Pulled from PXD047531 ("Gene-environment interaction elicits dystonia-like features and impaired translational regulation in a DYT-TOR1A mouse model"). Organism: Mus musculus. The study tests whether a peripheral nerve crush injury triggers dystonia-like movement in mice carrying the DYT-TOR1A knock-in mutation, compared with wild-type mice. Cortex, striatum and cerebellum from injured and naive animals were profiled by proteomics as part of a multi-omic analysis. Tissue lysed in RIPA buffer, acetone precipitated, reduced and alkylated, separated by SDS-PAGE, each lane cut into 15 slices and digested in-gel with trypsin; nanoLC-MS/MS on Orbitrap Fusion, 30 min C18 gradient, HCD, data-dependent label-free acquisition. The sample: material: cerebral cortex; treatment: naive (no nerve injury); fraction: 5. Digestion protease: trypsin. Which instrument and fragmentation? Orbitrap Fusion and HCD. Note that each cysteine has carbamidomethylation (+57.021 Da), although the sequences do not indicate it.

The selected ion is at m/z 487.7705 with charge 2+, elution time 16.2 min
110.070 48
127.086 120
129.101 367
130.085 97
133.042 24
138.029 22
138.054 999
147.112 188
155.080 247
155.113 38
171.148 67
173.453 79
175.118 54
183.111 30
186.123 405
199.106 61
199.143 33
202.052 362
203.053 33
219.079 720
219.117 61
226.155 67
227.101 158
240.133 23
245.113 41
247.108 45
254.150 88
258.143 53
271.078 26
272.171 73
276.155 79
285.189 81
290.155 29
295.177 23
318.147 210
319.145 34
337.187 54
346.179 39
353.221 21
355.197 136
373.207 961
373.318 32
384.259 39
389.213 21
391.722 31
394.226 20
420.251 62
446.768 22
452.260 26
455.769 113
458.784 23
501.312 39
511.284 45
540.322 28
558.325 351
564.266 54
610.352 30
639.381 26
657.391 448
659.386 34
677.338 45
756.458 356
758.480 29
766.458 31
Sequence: AM[Oxidation]VVGKPEK
Certainty: firm
Lower-ranked matches: none
Modifications: oxidation on M2 | Chemical formula: C42H75N11O13S | Calculated mass: 973.5267 Da | Error: -0.2 ppm | Explained intensity: 67% | Bonds covered: 6 of 8 | Species: Mus musculus | Observed mass: 973.526 Da | Order taken from the database: A1-M2, G5-K6
Annotated peaks: 147.112 (y1), 276.155 (y2), 373.207 (y3), 558.325 (y5), 657.391 (y6), 756.458 (y7), 219.079 (b2), 318.147 (b3), 129.101 (y1-H2O), 130.085 (y1-NH3), 258.143 (y2-H2O), 355.197 (y3-H2O), 540.322 (y5-H2O), 639.381 (y6-H2O), 155.080 (b2-CH4SO), 254.150 (b3-CH4SO), 290.155 (a3), 455.769 (precursor-CH4SO(2+)), 171.148 (int(VV-CO)), 186.123 (int(GK)), 199.106 (int(PE-CO)), 199.143 (int(VV)), 219.117 (int(M[Oxidation]V-CO)), 226.155 (int(KP)), 227.101 (int(PE)), 247.108 (int(M[Oxidation]V)), 346.179 (int(M[Oxidation]VV)), 384.259 (int(VVGK))